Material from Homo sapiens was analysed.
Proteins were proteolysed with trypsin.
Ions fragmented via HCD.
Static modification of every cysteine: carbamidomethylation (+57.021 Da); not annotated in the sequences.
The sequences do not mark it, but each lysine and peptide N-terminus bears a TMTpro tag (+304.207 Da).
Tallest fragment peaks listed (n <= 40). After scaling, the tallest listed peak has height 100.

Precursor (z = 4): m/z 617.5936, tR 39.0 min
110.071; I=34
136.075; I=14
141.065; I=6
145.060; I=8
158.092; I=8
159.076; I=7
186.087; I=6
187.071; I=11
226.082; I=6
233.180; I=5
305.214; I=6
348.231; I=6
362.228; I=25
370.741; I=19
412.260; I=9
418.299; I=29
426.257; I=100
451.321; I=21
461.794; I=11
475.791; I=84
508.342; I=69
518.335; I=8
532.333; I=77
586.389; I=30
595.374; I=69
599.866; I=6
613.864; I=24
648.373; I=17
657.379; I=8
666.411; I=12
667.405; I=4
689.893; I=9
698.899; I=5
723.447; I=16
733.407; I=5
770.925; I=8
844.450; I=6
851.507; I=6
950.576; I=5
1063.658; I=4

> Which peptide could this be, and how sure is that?
IPAHQVLYSTSGENASGK (99%)

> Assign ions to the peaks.
immonium H at 110.071 | immonium Y at 136.075 | int. AS-H2O at 141.065 | int. SG at 145.060 | int. NA-CO at 158.092 | int. AS at 159.076 | int. NA at 186.087 | int. GE at 187.071 | intact tag at 305.214 | b4++ at 362.228 | b1 at 418.299 | b5++ at 426.257 | y1 at 451.321 | b6++ at 475.791 | y2 at 508.342 | b7++ at 532.333 | b3 at 586.389 | y3 at 595.374 | b8++ at 613.864 | b9-H2O++ at 648.373 | b9++ at 657.379 | y4 at 666.411 | b10-H2O++ at 698.899 | b4 at 723.447 | b12-H2O++ at 770.925 | b13++ at 844.450 | b5 at 851.507 | b6 at 950.576 | b7 at 1063.658

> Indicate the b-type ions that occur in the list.
b1, b3, b4, b5, b6, b7, b8, b9 and b13.

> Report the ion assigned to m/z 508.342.
The m/z 508.342 peak is y2, meaning the last 2 residues (GK), charge 1+.

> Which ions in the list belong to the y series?
y1, y2, y3 and y4.

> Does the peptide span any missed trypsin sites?
No missed sites.